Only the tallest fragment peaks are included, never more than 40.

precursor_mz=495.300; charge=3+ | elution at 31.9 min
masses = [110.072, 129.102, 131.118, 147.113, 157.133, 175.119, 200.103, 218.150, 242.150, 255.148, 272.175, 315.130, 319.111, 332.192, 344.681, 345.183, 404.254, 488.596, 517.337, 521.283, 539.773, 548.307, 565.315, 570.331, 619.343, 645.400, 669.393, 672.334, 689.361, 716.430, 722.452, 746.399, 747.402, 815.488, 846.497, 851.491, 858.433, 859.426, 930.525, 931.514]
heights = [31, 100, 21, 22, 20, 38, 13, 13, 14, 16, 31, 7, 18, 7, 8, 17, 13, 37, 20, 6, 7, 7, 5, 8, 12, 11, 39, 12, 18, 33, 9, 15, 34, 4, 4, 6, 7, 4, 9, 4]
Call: KILAQDVAQLKEK
Certainty: 0.99
Monoisotopic mass: 1482.8770 Da
Explained intensity: 38%
Cleavages seen: 8 of 12
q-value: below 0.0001
Organism: Mus musculus
Peak identities: [(147.113, "y1"), (404.254, "y3"), (517.337, "y4"), (645.400, "y5"), (716.430, "y6"), (930.525, "y8"), (565.315, "y10++"), (669.393, "b6"), (129.102, "y1-H2O"), (521.283, "y9-NH3++"), (315.130, "internal AQD")]

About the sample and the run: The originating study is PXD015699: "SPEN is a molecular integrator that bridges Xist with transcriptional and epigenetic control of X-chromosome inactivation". The sample material stems from Mus musculus. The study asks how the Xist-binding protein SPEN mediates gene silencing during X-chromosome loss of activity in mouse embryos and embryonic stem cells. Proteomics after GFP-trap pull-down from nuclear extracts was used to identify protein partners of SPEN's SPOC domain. Conditions of this sample: material: nuclear extract; extract: GFP-trap immunoprecipitate. Protease for the digest: trypsin. How were the spectra acquired? On Q Exactive HF-X, using HCD.